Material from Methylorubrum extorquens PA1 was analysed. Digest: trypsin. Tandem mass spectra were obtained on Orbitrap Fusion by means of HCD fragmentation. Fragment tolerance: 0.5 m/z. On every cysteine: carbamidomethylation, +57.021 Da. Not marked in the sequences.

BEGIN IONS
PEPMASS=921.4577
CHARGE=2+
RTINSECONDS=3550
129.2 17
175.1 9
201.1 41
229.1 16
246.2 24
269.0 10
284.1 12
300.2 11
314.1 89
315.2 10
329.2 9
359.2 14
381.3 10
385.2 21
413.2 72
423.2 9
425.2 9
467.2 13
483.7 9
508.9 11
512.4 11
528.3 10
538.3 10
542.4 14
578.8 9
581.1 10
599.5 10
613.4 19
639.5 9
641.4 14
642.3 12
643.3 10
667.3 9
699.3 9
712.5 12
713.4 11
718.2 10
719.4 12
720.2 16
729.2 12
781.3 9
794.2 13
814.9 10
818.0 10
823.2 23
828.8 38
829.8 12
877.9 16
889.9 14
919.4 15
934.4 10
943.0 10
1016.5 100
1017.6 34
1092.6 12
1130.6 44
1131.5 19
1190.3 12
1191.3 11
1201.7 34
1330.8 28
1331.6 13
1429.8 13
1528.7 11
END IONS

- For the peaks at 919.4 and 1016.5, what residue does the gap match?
  The gap amounts to 97.1; the matching residue is proline (P) at residue mass 97.1.

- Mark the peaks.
  y1 +R = 175.1, y2 +A = 246.2, y3 +L = 359.2, y6 +CEA = 719.4, y8 +AE = 919.4, y9 +P = 1016.5, y9^2 = 508.9, y10 +N = 1130.6, y11 +A = 1201.7, y12 +E = 1330.8, y13 +V = 1429.8, y14 +V = 1528.7, b2 +AE = 201.1, b3 +I = 314.1, b4 +V = 413.2, b5 +V = 512.4, b6 +E = 641.4, b7 +A = 712.5, y2-NH3 = 229.1, y5-NH3 = 542.4, a4 = 385.2, a6 = 613.4, y9+i = 1017.6, y10+i = 1131.5, y12+i = 1331.6

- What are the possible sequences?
  AEIVVEANPAECEALAR [confident, 99%]

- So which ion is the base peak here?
  m/z 1016.5 represents y9, namely the last 9 residues (PAECEALAR), charge 1+.

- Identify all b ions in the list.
  b2, b3, b4, b5, b6 and b7.